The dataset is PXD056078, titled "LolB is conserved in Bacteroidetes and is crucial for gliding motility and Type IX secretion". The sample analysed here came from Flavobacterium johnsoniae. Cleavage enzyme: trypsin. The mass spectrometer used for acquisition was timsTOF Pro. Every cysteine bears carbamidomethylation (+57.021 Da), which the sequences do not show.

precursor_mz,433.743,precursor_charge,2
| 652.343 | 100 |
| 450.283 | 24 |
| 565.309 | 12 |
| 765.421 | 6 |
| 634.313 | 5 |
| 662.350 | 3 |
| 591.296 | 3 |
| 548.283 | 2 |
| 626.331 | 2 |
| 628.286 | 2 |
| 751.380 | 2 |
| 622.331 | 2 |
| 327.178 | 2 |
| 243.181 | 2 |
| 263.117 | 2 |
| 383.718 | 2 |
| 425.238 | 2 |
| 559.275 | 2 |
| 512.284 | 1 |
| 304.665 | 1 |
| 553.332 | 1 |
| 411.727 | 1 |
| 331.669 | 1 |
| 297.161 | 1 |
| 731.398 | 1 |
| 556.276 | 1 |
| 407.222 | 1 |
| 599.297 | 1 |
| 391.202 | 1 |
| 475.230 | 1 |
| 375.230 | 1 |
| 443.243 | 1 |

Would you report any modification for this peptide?
No modifications to list.

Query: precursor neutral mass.
With 1.00728 as the proton mass, (m/z − 1.00728) × 2 = 865.471 Da.

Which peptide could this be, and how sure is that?
1) TLSDFKR - 0.99

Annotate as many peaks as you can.
450.283 = y3 | 548.283 = y4-NH3 | 565.309 = y4 | 652.343 = y5 | 765.421 = y6